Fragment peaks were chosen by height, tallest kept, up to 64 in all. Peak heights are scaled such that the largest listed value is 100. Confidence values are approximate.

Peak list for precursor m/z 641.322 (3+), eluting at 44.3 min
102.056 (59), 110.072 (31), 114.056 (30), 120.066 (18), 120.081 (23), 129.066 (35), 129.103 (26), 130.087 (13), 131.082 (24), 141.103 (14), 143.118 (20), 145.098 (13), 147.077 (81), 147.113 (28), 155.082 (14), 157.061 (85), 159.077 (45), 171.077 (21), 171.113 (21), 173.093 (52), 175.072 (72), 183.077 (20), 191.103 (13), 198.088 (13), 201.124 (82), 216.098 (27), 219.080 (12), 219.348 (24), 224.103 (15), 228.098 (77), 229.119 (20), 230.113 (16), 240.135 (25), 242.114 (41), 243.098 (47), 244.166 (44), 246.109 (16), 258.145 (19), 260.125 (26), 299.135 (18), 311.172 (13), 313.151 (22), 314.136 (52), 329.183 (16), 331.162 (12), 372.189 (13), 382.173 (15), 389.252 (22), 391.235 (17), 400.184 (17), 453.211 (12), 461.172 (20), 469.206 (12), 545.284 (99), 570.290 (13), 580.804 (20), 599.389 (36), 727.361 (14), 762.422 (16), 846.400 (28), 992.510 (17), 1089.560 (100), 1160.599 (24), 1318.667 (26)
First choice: SSASTAVSAAPTEK[+114.0429]EFPK
Chance of being right: 99%
Modified residues: a diglycine remnant of ubiquitin on K14
Theoretical neutral mass: 1920.9429 Da
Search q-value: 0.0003
Source protein: Glucocorticoid receptor (NR3C1, P04150)
Organism: Homo sapiens
Residues whose order the peaks leave open: S4-V7, S8-A9, T12-E13, K14-E15
What each peak is:
102.056 59 imm(E)
110.072 31 n/a
114.056 30 n/a
120.066 18 n/a
120.081 23 imm(F)
129.066 35 n/a
129.103 26 y1-H2O
130.087 13 y1-NH3
131.082 24 n/a
141.103 14 n/a
143.118 20 n/a
145.098 13 n/a
147.077 81 a2
147.113 28 y1
155.082 14 n/a
157.061 85 b2-H2O
159.077 45 n/a
171.077 21 n/a
171.113 21 n/a
173.093 52 n/a
175.072 72 b2
183.077 20 n/a
191.103 13 n/a
198.088 13 n/a
201.124 82 n/a
216.098 27 n/a
219.080 12 n/a
219.348 24 n/a
224.103 15 n/a
228.098 77 b3-H2O
229.119 20 n/a
230.113 16 int(SAA)
240.135 25 int(AAP)
242.114 41 int(AST-H2O)
243.098 47 n/a
244.166 44 y2
246.109 16 b3
258.145 19 int(AVS)
260.125 26 int(AST)
299.135 18 n/a
311.172 13 n/a
313.151 22 n/a
314.136 52 n/a
329.183 16 int(AVSA)
331.162 12 int(ASTA)
372.189 13 n/a
382.173 15 n/a
389.252 22 n/a
391.235 17 y3
400.184 17 n/a
453.211 12 n/a
461.172 20 n/a
469.206 12 n/a
545.284 99 y8++
570.290 13 int(PTEK[+114.0429])
580.804 20 y9++
599.389 36 n/a
727.361 14 n/a
762.422 16 y5
846.400 28 int(PTEK[+114.0429]EF)
992.510 17 y7
1089.560 100 y8
1160.599 24 y9
1318.667 26 y11

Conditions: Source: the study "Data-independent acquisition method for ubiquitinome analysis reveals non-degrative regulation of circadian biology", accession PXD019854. The analysed material came from Homo sapiens. Sample conditions: strain: U2OS; material: cells; treatment: MG132 (proteasome inhibitor); dose: 10 µM; time: 4 h; medium: DMEM with 10% fetal bovine serum; extract: diGly (K-ε-GG) antibody enrichment; fraction: pool P2. Digestion was done with trypsin. Precursors were fragmented using HCD; instrument: Q Exactive.